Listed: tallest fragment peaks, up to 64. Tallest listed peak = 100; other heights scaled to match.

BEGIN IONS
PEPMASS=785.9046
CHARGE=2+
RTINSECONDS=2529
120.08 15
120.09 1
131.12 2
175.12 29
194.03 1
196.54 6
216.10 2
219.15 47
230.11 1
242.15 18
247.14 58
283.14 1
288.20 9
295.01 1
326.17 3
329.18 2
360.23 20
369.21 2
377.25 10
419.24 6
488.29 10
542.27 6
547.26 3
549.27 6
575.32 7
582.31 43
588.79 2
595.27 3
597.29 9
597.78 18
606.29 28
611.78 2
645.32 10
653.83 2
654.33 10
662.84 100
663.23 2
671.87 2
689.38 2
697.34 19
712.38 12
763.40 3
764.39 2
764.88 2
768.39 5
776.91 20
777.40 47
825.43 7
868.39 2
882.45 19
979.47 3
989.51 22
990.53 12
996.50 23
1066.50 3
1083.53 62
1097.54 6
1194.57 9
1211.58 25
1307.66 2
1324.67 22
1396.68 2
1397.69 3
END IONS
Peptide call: FVLQSNGKDYMIR
Reliability: 99%
Other contenders: -
Formula: C70H111N19O20S
Calculated mass: 1569.7973 Da
Precursor error: -1.7 ppm
Matched intensity: 88%
From protein: Ferredoxin-fold anticodon-binding domain-containing protein 1 (FDXACB1, Q9BRP7)
Location: 439-451
Organism: Homo sapiens
Observed mass: 1569.795 Da
Assigned peaks:
m/z 120.08: imm(F)
m/z 175.12: y1
m/z 216.10: int QS
m/z 219.15: a2
m/z 242.15: int LQ
m/z 247.14: b2
m/z 288.20: y2
m/z 329.18: int LQS
m/z 360.23: b3
m/z 419.24: y3
m/z 488.29: b4
m/z 542.27: y9++
m/z 575.32: b5
m/z 582.31: y4
m/z 597.29: y10-H2O++
m/z 597.78: y10-NH3++
m/z 606.29: y10++
m/z 653.83: y11-H2O++
m/z 654.33: y11-NH3++
m/z 662.84: y11++
m/z 697.34: y5
m/z 712.38: y12++
m/z 776.91: parent-H2O++
m/z 777.40: parent-NH3++
m/z 825.43: y6
m/z 882.45: y7
m/z 979.47: y8-NH3
m/z 989.51: b9
m/z 996.50: y8
m/z 1066.50: y9-NH3
m/z 1083.53: y9
m/z 1194.57: y10-NH3
m/z 1211.58: y10
m/z 1324.67: y11

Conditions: Sample species: Homo sapiens. The enzyme used for digestion was trypsin. Method used for fragmentation: HCD.